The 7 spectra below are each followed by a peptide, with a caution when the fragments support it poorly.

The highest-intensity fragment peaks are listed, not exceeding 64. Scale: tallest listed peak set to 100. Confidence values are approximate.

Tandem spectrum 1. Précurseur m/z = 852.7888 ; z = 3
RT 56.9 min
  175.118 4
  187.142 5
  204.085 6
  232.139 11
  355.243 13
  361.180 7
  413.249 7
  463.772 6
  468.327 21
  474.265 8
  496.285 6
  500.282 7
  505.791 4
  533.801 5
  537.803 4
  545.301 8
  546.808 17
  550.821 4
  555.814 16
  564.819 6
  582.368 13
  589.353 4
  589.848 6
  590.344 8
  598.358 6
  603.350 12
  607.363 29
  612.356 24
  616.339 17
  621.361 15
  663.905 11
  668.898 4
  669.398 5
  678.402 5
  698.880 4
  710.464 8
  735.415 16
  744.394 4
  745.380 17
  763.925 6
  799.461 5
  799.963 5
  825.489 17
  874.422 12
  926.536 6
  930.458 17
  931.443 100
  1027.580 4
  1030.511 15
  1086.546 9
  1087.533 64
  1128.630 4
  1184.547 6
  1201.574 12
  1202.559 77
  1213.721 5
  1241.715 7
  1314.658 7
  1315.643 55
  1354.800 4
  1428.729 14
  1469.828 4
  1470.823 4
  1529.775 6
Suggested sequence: RVVINKDTTTIIDGVGEEAAIQ[Deamidated]GR
Estimated probability: 99%
Fragment annotation: y1 +R 175.118; y2 +G 232.139; y3 +Q[Deamidated] 361.180; y4 +I 474.265; y5 +A 545.301; y6 +A 616.339; y7 +E 745.380; y8 +E 874.422; y9 +G 931.443; y10 +V 1030.511; y11 +G 1087.533; y12 +D 1202.559; y13 +I 1315.643; y14 +I 1428.729; y15 +T 1529.775; b3 +RVV 355.243; b4 +I 468.327; b5 +N 582.368; b6 +K 710.464; b7 +D 825.489; b7^2+ 413.249; b8 +T 926.536; b8^2+ 463.772; b9 +T 1027.580; b10 +T 1128.630; b10^2+ 564.819; b11 +I 1241.715; b11^2+ 621.361; b12 +I 1354.800; b13 +D 1469.828; b13^2+ 735.415; b14^2+ +G 763.925; y12-18 1184.547; b10-18^2+ 555.814; b11-18^2+ 612.356; b12-18^2+ 668.898; a11 1213.721; b12-18^2+ isotope 669.398; b13 isotope 1470.823

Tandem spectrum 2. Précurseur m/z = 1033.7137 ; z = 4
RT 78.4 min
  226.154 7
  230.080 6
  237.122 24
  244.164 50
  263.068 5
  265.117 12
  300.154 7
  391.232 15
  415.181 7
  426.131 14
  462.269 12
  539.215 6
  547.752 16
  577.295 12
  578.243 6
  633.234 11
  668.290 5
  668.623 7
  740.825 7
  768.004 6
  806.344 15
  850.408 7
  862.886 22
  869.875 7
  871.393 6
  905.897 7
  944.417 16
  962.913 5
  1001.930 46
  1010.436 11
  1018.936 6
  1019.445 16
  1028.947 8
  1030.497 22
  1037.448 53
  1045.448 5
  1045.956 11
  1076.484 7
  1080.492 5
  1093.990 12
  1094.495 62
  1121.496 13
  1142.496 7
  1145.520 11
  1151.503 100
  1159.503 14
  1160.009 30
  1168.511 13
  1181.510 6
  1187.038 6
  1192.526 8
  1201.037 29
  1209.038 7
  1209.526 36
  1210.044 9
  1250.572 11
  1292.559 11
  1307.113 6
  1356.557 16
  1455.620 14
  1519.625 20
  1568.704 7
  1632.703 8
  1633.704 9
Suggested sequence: unknown

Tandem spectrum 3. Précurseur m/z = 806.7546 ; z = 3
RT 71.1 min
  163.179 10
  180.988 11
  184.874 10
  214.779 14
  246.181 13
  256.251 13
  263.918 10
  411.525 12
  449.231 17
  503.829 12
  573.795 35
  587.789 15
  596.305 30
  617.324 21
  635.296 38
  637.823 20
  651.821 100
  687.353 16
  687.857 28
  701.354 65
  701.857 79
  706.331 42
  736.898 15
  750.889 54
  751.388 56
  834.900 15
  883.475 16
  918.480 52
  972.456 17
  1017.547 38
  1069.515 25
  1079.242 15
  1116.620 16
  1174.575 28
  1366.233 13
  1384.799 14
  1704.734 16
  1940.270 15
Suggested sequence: Q[Ammonia-loss]DILEAIRDHQVVIVAGETGSGK
Estimated probability: 35%
Fragment annotation: y5 449.231; y7 +GE 635.296; y8 +A 706.331; y10 +IV 918.480; y11 +V 1017.547; y12 +V 1116.620; y17^2+ 883.475; b10 1174.575; b10^2+ 587.789; b11^2+ +Q 651.821; b12^2+ +V 701.354; b13^2+ +V 750.889; b12^2+ isotope 701.857; b13^2+ isotope 751.388

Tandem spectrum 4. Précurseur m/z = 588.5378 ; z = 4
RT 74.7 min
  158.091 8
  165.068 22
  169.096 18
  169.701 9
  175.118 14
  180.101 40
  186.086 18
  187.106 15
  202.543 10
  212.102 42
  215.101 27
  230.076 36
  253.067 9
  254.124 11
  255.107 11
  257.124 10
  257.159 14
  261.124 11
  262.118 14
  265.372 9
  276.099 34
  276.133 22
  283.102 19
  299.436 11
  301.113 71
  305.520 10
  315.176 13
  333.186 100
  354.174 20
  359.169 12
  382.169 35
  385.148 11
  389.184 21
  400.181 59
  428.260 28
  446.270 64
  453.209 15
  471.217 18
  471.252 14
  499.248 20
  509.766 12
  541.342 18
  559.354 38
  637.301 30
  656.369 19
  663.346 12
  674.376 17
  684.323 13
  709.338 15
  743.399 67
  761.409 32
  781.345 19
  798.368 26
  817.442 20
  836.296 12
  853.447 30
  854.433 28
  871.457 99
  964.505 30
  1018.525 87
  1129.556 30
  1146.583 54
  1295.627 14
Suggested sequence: none found

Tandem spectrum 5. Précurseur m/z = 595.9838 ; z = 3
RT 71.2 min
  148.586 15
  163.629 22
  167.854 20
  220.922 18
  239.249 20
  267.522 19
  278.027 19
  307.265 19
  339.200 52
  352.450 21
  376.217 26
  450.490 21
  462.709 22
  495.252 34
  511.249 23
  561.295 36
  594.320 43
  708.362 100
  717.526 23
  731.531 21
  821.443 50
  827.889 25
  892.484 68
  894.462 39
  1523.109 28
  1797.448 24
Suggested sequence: [Glu->pyro-Glu]-EAAIQVSNVAIFNAATGK
Estimated probability: 30%
Fragment annotation: y4 376.217; y6 +NA 561.295; y7 +F 708.362; y8 +I 821.443; y9 +A 892.484; b5 495.252; b6 +V 594.320; b9 +SNV 894.462

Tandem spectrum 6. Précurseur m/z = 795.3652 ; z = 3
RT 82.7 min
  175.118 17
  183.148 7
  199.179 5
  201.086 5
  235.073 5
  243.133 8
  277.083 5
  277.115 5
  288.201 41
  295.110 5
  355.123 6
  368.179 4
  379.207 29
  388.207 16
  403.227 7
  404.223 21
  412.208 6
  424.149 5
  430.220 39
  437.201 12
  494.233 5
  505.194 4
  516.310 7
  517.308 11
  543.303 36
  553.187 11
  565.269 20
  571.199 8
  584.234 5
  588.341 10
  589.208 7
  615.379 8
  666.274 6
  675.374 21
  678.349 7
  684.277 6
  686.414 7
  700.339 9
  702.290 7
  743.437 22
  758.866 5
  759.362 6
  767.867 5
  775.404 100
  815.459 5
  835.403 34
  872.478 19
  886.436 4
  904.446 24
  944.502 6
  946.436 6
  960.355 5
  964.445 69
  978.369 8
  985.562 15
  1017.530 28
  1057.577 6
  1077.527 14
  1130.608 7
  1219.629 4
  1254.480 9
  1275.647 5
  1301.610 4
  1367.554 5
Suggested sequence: Q[Deamidated]DQTDIEM[Oxidation]FELLEPIADGFR
Estimated probability: 75%
Runners-up: QDQ[Deamidated]TDIEM[Oxidation]FELLEPIADGFR (prob. 20%)
Fragment annotation (best match): y1 +R 175.118; y3 +GF 379.207; y4 +D 494.233; y5 +A 565.269; y6 +I 678.349; y7 +P 775.404; y7^2+ 388.207; y8 +E 904.446; y9 +L 1017.530; y10 +L 1130.608; b5 589.208; b6 +I 702.290; b8 +EM[Oxidation] 978.369; b10 +FE 1254.480; b11 +L 1367.554; y8-18 886.436; b3-18 355.123; b5-18 571.199; b6-18 684.277; b8-18 960.355; int. EM[Oxidation]F 424.149; int. DIEM[Oxidation] 505.194

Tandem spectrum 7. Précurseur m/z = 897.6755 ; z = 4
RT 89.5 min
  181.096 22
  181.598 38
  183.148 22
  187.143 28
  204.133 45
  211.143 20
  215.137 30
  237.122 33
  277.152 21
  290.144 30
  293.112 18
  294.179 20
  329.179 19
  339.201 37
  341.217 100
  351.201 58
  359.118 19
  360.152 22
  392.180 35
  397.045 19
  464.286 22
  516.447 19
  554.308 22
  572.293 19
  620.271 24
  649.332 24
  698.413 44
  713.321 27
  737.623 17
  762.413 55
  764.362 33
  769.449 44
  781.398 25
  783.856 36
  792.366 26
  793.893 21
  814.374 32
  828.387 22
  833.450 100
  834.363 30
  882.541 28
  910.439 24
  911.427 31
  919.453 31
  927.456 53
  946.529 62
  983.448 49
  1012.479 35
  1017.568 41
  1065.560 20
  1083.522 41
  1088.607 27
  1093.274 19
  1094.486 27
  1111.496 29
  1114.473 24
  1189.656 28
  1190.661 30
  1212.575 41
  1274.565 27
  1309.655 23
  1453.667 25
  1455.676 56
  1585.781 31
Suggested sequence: LDYETLMAALLHDVIEDTPATYQDM[Oxidation]EQLFGK as its M+1 isotope
Estimated probability: 90%
Fragment annotation: y2 +GK 204.133; y3 +F 351.201; y4 +L 464.286; y8 983.448; y9 +Q 1111.496; y10 +Y 1274.565; b3 +LDY 392.180; b14 1585.781; y8-64 919.453; y9-17 1094.486; y14-17^2+ 814.374

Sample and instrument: The proteins had been digested by trypsin. Instrument used: Orbitrap Fusion Lumos. Fragmentation used: HCD.